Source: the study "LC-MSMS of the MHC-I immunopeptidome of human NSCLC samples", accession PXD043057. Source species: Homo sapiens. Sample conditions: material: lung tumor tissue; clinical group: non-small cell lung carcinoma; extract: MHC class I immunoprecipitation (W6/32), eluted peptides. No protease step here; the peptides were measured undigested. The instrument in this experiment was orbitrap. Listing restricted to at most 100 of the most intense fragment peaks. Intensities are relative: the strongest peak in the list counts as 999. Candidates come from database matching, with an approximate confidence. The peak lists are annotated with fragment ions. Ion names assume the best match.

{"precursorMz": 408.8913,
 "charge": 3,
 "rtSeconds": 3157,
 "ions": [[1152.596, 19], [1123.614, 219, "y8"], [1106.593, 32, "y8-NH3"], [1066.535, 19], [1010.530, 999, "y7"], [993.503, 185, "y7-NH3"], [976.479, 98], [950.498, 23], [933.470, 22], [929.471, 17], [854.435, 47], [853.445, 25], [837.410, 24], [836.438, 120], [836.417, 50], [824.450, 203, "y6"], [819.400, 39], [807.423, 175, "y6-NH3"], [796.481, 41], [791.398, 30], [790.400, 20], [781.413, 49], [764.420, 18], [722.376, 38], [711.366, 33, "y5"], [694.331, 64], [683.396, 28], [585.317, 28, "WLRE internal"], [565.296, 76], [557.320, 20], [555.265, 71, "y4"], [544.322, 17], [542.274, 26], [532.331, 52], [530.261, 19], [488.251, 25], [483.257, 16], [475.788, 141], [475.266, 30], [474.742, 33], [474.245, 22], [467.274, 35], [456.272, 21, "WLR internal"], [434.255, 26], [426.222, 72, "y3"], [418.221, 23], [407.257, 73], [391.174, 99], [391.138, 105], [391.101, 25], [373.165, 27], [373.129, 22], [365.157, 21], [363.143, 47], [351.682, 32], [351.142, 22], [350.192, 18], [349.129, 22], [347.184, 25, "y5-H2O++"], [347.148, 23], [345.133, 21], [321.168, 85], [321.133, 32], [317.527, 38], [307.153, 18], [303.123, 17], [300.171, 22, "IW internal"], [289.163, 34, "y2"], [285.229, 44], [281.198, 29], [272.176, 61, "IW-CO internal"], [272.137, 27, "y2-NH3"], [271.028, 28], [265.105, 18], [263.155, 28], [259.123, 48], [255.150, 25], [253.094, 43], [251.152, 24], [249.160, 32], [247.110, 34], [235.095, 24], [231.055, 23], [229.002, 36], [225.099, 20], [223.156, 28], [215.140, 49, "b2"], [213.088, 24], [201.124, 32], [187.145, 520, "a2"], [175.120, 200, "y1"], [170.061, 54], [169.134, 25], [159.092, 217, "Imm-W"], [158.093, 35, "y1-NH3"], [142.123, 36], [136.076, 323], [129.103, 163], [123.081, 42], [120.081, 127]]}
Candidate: TIWLREHNR - 75%; else TLWLREHNR - 25%
Precursor neutral mass: 1223.652 Da